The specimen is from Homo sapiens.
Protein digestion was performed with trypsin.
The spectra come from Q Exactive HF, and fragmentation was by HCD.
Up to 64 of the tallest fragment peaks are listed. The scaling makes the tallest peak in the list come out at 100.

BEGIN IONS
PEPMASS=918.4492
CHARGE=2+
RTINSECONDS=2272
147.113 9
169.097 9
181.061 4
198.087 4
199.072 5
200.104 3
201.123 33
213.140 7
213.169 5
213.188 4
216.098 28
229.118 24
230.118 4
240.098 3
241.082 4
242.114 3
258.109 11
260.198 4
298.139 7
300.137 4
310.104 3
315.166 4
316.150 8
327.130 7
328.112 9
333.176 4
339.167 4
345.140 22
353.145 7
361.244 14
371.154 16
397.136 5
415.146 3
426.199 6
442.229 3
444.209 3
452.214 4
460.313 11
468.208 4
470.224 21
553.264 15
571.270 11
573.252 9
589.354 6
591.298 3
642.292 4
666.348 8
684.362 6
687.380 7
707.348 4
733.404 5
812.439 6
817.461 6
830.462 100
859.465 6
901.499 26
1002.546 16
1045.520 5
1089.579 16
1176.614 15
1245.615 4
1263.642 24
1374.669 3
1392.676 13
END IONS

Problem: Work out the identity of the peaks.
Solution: 147.113 is y1 +K, 260.198 is y2 +I, 361.244 is y3 +T, 460.313 is y4 +V, 589.354 is y5 +E, 733.404 is y7 +GS, 830.462 is y8 +P, 901.499 is y9 +A, 1002.546 is y10 +T, 1089.579 is y11 +S, 1176.614 is y12 +S, 1263.642 is y13 +S, 1392.676 is y14 +E, 229.118 is b2 +DL, 316.150 is b3 +S, 444.209 is b4 +Q, 573.252 is b5 +E, 1374.669 is y14-H2O, 298.139 is b3-H2O, 426.199 is b4-H2O, 201.123 is a2, 169.097 is int AP, 198.087 is int SQ-H2O, 216.098 is int SQ, 240.098 is int QE-H2O, 242.114 is int PGS, 258.109 is int QE, 327.130 is int SQE-H2O, 345.140 is int SQE, 371.154 is int PGSE, 470.224 is int PGSEV, 571.270 is int PGSEVT

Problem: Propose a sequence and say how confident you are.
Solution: DLSQESSSTAPGSEVTIK
Posterior probability: 99%

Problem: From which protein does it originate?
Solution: Nuclear receptor coactivator 2 (NCOA2, Q15596), residues 714 to 731.

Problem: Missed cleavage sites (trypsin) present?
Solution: None present.

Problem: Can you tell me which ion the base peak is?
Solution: Peak m/z 830.462 -> y8: the last 8 residues (PGSEVTIK), charge 1+.

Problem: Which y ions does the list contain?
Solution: y1, y2, y3, y4, y5, y7, y8, y9, y10, y11, y12, y13 and y14.